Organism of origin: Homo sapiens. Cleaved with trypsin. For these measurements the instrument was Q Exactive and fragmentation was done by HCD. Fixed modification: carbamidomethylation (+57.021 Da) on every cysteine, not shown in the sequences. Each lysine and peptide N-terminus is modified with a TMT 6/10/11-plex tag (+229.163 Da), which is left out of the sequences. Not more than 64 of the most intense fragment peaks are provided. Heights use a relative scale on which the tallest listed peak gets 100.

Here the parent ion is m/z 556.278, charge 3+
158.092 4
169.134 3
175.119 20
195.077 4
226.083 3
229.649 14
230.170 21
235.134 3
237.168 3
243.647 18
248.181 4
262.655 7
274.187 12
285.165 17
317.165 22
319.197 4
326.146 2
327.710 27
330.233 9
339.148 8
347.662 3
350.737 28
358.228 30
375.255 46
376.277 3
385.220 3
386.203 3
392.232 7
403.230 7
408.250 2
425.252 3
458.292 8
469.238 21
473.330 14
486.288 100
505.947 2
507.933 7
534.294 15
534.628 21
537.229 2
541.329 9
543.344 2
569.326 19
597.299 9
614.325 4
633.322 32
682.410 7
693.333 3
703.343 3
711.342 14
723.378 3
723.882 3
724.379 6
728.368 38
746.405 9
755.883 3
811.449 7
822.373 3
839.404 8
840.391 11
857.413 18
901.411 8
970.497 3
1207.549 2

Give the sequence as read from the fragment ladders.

At charge 3+, a precursor m/z of 556.278 gives a neutral mass of 1665.812 Da.

y series | from C-terminus | start H2O + H+ (19.018):
y1 175.119: +156.101 = R
y2 274.187: +99.068 = V
y3 403.230: +129.043 = E
Whole peptide (MH+) minus the last y ion: 1263.59 = residues left unassigned

b ions read from the N-terminal end; the starting point is a proton (1.007):
b1 358.228: +357.221 = Q with the terminal +229.16
b2 486.288: +128.060 = Q
b3 633.322: +147.034 = M(+15.99)
b4 746.405: +113.083 = L/I

Across the two ladders, b 746.405 to the complement of y 403.230: 518.19 = residues left unassigned

These steps get as far as QQM[Oxidation]L{518.19}EVR, leaving the gaps open. L = Leu or Ile.

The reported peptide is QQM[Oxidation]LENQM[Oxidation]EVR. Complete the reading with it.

- ENQM[Oxidation]: calculated 518.179, observed 518.19
Calculated mass 1665.802 Da; observed 1665.812 Da.

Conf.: 90%
Explained peaks: y1-NH3 at 158.092, y1 at 175.119, tag ion at 230.170, y2 at 274.187, a1 at 330.233, b1 at 358.228, y3-H2O at 385.220, y3-NH3 at 386.203, y3 at 403.230, a2 at 458.292, b2 at 486.288, b3-CH4SO at 569.326, y5-CH4SO at 614.325, b3 at 633.322, b4-CH4SO at 682.410, y6-CH4SO at 728.368, b4 at 746.405, b5-CH4SO at 811.449, y7-CH4SO at 857.413, y8-CH4SO at 970.497